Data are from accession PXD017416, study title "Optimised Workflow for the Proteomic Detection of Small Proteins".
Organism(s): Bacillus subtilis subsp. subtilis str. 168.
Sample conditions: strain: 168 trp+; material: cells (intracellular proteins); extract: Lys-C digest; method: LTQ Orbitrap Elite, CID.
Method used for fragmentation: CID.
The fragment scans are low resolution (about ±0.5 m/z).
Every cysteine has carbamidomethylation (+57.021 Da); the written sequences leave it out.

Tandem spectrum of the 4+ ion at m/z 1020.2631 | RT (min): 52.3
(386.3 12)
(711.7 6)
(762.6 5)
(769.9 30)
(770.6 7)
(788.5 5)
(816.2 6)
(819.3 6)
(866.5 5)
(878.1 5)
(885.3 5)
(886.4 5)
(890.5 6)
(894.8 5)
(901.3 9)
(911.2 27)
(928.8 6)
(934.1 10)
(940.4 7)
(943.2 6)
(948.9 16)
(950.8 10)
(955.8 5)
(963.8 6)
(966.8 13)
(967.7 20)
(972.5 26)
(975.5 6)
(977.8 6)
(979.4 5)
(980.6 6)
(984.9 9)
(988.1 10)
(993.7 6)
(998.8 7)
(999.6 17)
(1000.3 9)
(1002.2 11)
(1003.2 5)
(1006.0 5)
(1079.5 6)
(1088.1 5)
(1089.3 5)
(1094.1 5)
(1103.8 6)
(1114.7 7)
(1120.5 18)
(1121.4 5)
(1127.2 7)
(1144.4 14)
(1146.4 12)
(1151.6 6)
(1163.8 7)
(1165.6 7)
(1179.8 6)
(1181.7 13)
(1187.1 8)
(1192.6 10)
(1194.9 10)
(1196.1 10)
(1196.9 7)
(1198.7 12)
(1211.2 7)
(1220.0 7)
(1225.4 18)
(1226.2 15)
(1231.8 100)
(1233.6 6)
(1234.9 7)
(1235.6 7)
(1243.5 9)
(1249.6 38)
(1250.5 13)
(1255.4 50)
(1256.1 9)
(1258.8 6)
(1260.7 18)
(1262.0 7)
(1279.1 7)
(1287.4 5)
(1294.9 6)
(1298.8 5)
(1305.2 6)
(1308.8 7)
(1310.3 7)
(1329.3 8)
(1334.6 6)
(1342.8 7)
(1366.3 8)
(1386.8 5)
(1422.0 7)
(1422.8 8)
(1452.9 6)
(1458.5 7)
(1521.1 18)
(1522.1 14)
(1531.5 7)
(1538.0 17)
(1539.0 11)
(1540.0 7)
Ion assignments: 386.3 y4+, 911.2 b25+++, 948.9 b26+++, 950.8 y19++, 972.5 b27+++, 999.6 y10-NH3+, 1146.4 b20++ or y11-NH3+, 1196.1 y23++, 1198.7 b33+++, 1225.4 b22++, 1231.8 b34+++, 1249.6 b35-H2O+++, 1255.4 b35+++, 1366.3 b25++, 1422.8 b26++
Sequence: NTM[Oxidation]TRRAVEQAELN[Deamidated]GLNDFLTGPNAIAFSTEDVVAPAK (prob. 30%); N[Deamidated]TM[Oxidation]TRRAVEQAELNGLNDFLTGPNAIAFSTEDVVAPAK (prob. 5%); NTM[Oxidation]TRRAVEQ[Deamidated]AELNGLNDFLTGPNAIAFSTEDVVAPAK (prob. 5%); other (prob. 60%)
Observed mass: 4077.023 Da